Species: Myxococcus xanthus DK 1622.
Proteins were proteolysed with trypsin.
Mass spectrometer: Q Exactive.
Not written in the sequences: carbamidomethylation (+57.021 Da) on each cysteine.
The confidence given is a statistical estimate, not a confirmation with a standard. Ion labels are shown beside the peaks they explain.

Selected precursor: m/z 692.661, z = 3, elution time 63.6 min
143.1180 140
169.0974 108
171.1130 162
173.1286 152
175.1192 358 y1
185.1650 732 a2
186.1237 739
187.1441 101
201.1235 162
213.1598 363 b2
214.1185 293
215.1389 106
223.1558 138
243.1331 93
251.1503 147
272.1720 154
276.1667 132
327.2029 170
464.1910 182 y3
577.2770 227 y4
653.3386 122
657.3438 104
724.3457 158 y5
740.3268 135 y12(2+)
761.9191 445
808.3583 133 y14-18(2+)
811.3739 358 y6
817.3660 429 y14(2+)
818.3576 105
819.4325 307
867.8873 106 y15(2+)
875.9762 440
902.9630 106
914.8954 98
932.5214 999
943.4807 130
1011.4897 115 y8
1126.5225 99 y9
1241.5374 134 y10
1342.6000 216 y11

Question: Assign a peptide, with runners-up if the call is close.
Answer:
* VLETPGHTDDSLSFLCER: 99%

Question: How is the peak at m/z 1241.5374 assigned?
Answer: The ion y10 gives the peak at m/z 1241.5374; it corresponds to the last 10 residues (DDSLSFLCER), charge 1+.

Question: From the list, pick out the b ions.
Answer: b2.

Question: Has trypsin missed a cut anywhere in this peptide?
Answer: None present.

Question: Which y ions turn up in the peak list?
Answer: y1, y3, y4, y5, y6, y8, y9, y10, y11, y12, y14 and y15.